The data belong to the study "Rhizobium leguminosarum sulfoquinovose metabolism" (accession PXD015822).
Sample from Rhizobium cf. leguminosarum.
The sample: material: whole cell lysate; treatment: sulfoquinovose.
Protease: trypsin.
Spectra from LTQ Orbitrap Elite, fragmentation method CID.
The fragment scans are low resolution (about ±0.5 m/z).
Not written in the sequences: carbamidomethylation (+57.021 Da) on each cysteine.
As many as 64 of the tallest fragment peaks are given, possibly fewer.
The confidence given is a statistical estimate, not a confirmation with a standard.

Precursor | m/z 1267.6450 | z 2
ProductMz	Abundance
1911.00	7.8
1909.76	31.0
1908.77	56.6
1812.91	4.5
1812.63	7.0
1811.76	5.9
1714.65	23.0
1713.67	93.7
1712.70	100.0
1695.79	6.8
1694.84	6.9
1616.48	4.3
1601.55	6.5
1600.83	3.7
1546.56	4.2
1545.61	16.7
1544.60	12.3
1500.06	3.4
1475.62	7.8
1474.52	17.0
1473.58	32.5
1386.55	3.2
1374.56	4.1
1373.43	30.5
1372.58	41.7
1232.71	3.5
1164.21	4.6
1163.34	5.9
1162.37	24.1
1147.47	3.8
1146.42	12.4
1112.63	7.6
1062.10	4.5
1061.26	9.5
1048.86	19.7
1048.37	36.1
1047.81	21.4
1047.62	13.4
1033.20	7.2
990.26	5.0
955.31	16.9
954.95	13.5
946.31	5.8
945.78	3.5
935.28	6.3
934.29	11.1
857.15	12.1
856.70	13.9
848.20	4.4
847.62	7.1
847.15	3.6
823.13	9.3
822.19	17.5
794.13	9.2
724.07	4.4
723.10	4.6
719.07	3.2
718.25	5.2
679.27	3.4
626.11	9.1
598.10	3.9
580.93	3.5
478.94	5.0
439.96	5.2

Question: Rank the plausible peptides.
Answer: FYEWPVPAATPELVSESETLIR
Probability correct: 0.99

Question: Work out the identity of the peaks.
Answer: {"1712.70": "y16", "1713.67": "y16 13C", "1908.77": "y18", "1372.58": "y12", "1048.37": "y19^2", "1473.58": "y13", "1909.76": "y18 13C", "1373.43": "y12 13C", "1162.37": "b10", "822.19": "b6", "1474.52": "y13 13C", "955.31": "y18^2", "856.70": "y16^2", "1146.42": "y10", "1544.60": "y14", "934.29": "y8", "1061.26": "b9", "823.13": "b6 13C", "794.13": "a6", "626.11": "b4", "1112.63": "y20^2", "1812.63": "y17 13C", "1694.84": "y16-H2O", "935.28": "y8 13C", "1811.76": "y17", "1163.34": "b10 13C", "439.96": "b3", "718.25": "y6", "990.26": "b8", "723.10": "b5", "1062.10": "b9 13C", "598.10": "a4", "1147.47": "y10 13C", "847.15": "y7", "945.78": "y18-H2O^2", "719.07": "y6 13C"}

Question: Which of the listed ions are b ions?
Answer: b3, b4, b5, b6, b8, b9 and b10.

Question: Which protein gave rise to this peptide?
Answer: L-threonine aldolase (GUK36_25105, A0A6P0DHY3, Rhizobium leguminosarum), residues 308 to 329 (other genes whose proteins hold it: 7).